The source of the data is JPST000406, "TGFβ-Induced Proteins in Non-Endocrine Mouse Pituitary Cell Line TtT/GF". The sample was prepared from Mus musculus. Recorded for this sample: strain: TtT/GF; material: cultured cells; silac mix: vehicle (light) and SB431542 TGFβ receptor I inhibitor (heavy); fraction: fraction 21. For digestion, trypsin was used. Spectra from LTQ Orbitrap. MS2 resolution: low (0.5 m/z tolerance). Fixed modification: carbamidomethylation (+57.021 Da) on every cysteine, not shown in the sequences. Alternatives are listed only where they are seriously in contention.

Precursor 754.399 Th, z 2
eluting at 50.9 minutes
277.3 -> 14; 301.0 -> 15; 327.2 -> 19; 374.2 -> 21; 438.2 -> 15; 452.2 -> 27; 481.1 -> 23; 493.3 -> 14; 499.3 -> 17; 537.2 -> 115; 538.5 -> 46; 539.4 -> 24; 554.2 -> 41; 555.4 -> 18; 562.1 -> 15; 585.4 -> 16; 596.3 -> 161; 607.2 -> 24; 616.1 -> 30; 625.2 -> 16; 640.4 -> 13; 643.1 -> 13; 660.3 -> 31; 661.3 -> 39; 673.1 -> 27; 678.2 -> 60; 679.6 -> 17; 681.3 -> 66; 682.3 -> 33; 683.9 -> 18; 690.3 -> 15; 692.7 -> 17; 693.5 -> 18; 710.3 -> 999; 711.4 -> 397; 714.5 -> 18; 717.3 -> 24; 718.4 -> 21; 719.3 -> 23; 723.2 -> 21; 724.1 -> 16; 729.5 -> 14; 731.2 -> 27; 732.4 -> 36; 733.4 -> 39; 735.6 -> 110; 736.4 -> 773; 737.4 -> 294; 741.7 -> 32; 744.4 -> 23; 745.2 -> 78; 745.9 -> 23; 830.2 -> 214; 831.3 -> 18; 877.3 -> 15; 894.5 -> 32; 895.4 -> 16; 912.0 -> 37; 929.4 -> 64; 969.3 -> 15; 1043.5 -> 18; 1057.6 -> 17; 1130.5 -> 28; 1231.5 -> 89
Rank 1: YLTSNVAYGSTGIR[Label:13C(6)], 99%
Mods: a heavy SILAC label on R14
Elemental formula: C60[13C]6H104N18O22
Calculated mass: 1506.7774 Da
Share of listed intensity explained: 19%
Cleavages seen: 6 of 13
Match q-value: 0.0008
Fragment annotation: 452.2 -> y4, 596.3 -> y6, 607.2 -> y12-H2O++, 660.3 -> b6-H2O, 661.3 -> b6-NH3, 678.2 -> b6, 731.2 -> b7-H2O, 732.4 -> b7-NH3, 830.2 -> y8, 831.3 -> y8 isotope, 894.5 -> b8-H2O, 929.4 -> y9, 1130.5 -> y11, 1231.5 -> y12